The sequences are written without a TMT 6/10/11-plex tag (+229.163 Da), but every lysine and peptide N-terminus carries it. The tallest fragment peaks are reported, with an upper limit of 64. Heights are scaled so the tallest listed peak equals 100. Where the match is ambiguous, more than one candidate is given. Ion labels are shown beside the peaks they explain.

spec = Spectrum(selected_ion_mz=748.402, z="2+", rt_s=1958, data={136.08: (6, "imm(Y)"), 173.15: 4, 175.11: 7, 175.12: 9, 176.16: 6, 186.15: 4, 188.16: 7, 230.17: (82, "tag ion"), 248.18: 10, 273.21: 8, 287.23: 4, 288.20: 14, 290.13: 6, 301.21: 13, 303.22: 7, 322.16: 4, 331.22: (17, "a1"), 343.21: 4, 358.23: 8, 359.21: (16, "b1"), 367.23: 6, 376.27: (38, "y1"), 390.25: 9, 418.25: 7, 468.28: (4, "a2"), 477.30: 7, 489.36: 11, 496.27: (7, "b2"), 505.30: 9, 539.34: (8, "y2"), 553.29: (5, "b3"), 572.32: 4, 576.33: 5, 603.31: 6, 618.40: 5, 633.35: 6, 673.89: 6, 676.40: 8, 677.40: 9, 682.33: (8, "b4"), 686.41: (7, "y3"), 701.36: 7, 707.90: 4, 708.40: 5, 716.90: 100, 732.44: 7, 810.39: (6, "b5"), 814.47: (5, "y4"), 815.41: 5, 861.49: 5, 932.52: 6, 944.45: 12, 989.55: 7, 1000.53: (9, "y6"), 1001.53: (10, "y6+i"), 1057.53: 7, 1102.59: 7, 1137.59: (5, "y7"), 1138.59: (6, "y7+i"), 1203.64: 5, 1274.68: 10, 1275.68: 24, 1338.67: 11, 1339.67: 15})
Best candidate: EHGEQFYK, near certain
PTMs: only the fixed ones
Monoisotopic mass: 1494.7873 Da
Matched intensity: 35%
Backbone bonds with an ion: 7 of 7
Taxon: Drosophila melanogaster
Observed mass: 1494.789 Da
Order not fixed by the main ion series: none

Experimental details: This sample is of Drosophila melanogaster origin. Experimental condition: run type: fraction series; strain: w1118; material: thorax (skeletal muscle), male; mixed conditions: age 1 week and 8 weeks; fraction: 8. The protein sample was treated with trypsin for digestion. Instrument: Orbitrap Fusion, HCD.